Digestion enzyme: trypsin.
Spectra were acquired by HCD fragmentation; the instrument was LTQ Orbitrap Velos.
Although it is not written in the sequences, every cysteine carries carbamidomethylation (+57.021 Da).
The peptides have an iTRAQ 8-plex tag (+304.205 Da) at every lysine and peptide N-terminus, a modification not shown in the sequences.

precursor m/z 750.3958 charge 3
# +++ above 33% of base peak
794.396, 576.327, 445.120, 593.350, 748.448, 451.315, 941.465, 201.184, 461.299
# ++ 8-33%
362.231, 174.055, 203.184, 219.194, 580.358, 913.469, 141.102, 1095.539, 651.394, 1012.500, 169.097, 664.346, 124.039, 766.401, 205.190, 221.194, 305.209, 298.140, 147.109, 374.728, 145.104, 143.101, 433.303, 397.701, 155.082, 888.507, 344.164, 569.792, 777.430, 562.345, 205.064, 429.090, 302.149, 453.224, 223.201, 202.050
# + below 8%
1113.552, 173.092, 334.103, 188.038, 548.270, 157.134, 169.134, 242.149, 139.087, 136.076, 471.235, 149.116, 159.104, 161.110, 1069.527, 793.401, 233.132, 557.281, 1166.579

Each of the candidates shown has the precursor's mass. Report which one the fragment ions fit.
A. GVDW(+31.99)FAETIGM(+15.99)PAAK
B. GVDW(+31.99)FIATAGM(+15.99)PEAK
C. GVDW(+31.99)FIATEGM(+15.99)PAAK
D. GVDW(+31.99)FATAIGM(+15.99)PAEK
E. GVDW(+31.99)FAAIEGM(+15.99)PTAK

Result: D, GVDW(+31.99)FATAIGM(+15.99)PAEK. Compare the matched b and y ions: 7 for A, 9 for B, 6 for C, 12 for D and 7 for E.

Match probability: 90%
Matched peaks:
mz,ion
141.102,internal PA-CO
155.082,internal AT-H2O
169.097,internal PA
173.092,internal AT
205.064,internal GM(+15.99)
242.149,internal AIG
298.140,internal PAE
305.209,intact tag
334.103,internal DW(+31.99)
362.231,b1
374.728,y4 2+
433.303,a2
451.315,y1
461.299,b2
562.345,y2-H2O
576.327,b3
580.358,y2
651.394,y3
748.448,y4
766.401,a4
794.396,b4
888.507,y6-CH4SO
913.469,a5
941.465,b5
1012.500,b6
1095.539,b7-H2O
1113.552,b7
1166.579,b8-H2O